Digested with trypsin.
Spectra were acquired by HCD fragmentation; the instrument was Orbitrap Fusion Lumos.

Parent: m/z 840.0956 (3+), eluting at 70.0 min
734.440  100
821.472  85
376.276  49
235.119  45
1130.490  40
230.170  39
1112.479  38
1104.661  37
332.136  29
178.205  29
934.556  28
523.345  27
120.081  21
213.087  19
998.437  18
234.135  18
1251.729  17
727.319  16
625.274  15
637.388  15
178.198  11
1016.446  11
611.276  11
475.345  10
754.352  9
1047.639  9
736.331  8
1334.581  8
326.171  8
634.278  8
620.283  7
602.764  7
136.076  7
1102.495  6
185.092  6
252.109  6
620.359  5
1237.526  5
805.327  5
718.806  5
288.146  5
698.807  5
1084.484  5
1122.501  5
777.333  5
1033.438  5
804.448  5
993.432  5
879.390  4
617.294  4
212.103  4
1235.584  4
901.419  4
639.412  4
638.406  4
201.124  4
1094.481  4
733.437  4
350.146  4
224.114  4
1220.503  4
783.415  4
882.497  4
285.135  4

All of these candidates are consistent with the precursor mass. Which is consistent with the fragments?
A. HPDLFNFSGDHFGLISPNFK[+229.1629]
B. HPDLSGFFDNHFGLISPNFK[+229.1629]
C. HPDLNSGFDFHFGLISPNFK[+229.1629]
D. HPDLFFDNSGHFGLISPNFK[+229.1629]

Selected: B, HPDLSGFFDNHFGLISPNFK[+229.1629].

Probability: 99%
Explained peaks:
y1: 376.28
y2: 523.35
y3: 637.39
y4: 734.44
y5: 821.47
y6: 934.56
y7: 1047.64
y8: 1104.66
y9: 1251.73
b2: 235.12
b3: 350.15
b7: 754.35
b8: 901.42
b9: 1016.45
b10: 1130.49
b11 2+: 634.28
y3-NH3: 620.36
y5-NH3: 804.45
b3-H2O: 332.14
b9-H2O: 998.44
b10-H2O: 1112.48
b11-H2O 2+: 625.27
b12-H2O 2+: 698.81
b13-H2O 2+: 727.32
a10: 1102.50
int. SP: 185.09
int. LS: 201.12
int. PN: 212.10
int. PD: 213.09
int. NH-CO: 224.11
int. NH: 252.11
int. HF: 285.14
int. PDL: 326.17
int. PDLSGF: 617.29
immonium F: 120.08
cleaved tag: 230.17